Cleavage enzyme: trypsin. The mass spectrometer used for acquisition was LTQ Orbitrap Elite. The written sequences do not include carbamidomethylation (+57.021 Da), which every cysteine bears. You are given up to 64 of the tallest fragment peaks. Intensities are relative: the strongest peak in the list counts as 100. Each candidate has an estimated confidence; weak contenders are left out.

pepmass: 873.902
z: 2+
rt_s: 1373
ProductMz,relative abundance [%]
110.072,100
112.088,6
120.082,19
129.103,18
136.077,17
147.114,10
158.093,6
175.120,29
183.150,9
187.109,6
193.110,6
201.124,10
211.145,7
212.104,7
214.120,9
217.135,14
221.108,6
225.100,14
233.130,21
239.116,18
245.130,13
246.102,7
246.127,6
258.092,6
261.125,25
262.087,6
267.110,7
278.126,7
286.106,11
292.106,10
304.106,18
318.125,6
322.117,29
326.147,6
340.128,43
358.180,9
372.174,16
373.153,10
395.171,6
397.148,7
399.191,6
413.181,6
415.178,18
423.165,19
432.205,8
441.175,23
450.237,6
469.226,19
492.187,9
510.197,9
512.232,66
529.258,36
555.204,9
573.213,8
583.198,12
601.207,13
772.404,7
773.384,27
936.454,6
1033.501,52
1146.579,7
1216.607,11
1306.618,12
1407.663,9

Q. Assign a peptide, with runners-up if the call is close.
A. DSHTCLPYPFPPCR
Chance of being right: 99%
Other possibilities: -

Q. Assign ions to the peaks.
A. 110.072 imm H, 512.232 y4-NH3+, 1033.501 y8+, 340.128 b3+, 529.258 y4+, 322.117 b3-H2O+, 175.120 y1+, 773.384 y6+, 261.125 internal PY, 441.175 b4+, 233.130 internal PY-CO, 423.165 b4-H2O+, 120.082 imm F, 239.116 internal HT, 415.178 y3-NH3+, 136.077 imm Y, 225.100 internal SH, 217.135 internal PF-CO, 245.130 internal PF, 601.207 b5+, 583.198 b5-H2O+, 1306.618 y10+, 1407.663 y11+, 358.180 internal PYP, 183.150 internal LP-CO, 432.205 y3+, 573.213 a5+, 1146.579 y9+, 211.145 internal LP, 936.454 y7+, 318.125 y2-NH3+, 413.181 a4+, 262.087 internal TC, 258.092 internal PC, 158.093 y1-NH3+, 112.088 imm R-NH3, 326.147 internal SHT

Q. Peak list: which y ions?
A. y1, y3, y4, y6, y7, y8, y9, y10 and y11.

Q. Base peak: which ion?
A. m/z 110.072 is identified as imm H, representing the immonium ion of histidine.